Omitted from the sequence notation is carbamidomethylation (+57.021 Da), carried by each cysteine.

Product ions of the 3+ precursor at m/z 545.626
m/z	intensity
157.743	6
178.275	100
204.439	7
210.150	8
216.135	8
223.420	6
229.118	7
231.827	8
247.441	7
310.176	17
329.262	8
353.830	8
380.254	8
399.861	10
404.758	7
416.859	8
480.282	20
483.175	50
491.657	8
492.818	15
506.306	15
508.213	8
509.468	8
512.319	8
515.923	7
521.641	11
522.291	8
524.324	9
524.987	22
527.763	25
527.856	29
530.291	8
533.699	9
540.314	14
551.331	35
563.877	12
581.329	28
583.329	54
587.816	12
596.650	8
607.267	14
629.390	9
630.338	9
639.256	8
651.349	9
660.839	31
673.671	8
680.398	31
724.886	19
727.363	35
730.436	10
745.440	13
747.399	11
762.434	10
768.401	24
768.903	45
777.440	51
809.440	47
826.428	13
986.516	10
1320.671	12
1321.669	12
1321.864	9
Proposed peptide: VSKPGEEVEVTGIYK
Chance of being right: 99%
Close rivals: nothing close
Mods: none
Molecular formula: C73H119N17O25
Calculated monoisotopic mass: 1633.8563 Da
Source protein: DNA replication licensing factor MCM2 (MCM2, P29469)
Residues: 417-431
Species: Saccharomyces cerevisiae
Termini: one end was not made by the enzyme
Order not shown by the fragments: P4-E7, G12-I13, Y14-K15
Assigned peaks:
157.743	6	?
178.275	100	?
204.439	7	?
210.150	8	?
216.135	8	?
223.420	6	?
229.118	7	?
231.827	8	?
247.441	7	?
310.176	17	y(2)
329.262	8	?
353.830	8	?
380.254	8	?
399.861	10	?
404.758	7	?
416.859	8	?
480.282	20	y(4)
483.175	50	?
491.657	8	?
492.818	15	?
506.306	15	?
508.213	8	?
509.468	8	?
512.319	8	?
515.923	7	?
521.641	11	?
522.291	8	?
524.324	9	?
524.987	22	?
527.763	25	?
527.856	29	?
530.291	8	?
533.699	9	?
540.314	14	?
551.331	35	?
563.877	12	?
581.329	28	y(5)
583.329	54	?
587.816	12	?
596.650	8	?
607.267	14	?
629.390	9	?
630.338	9	?
639.256	8	?
651.349	9	?
660.839	31	y(12)(2+)
673.671	8	?
680.398	31	y(6)
724.886	19	y(13)(2+)
727.363	35	b(7)
730.436	10	?
745.440	13	?
747.399	11	?
762.434	10	?
768.401	24	y(14)(2+)
768.903	45	?
777.440	51	?
809.440	47	y(7)
826.428	13	b(8)
986.516	10	?
1320.671	12	y(12)
1321.669	12	y(12) M+1
1321.864	9	?

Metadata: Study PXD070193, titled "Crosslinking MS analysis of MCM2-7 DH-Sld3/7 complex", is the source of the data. The sample was prepared from Saccharomyces cerevisiae. Sample conditions: run type: fraction series; material: purified MCM2-7 double hexamer-Sld3/Sld7 protein complex; treatment: BS3 crosslinking; dose: 5 mM BS3; extract: tryptic peptides, size exclusion enriched crosslinked peptides; fraction: SEC fraction 6. The proteins had been digested by trypsin. Spectrometer: Orbitrap Fusion Lumos.